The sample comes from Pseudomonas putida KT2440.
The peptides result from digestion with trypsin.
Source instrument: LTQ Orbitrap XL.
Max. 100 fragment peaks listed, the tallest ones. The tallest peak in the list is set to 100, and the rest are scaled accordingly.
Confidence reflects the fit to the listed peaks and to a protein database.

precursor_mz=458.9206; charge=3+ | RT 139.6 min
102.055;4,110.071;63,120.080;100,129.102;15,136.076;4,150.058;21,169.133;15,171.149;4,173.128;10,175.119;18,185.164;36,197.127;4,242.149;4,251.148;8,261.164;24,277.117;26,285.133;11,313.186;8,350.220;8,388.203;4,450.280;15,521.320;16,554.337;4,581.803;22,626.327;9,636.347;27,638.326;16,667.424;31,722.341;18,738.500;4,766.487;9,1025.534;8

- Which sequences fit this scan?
  1. VLHFEIDAFRK, very strong, 99%

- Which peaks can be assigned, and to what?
  immonium E 102.055, immonium H 110.071, immonium F 120.080, y1-H2O 129.102, a2 185.164, int. LH 251.148, y4++ 261.164, int. FE 277.117, int. HF 285.133, b3 350.220, y9+++ 388.203, y3 450.280, y4 521.320, y9++ 581.803, b5 626.327, y5 636.347, y8 1025.534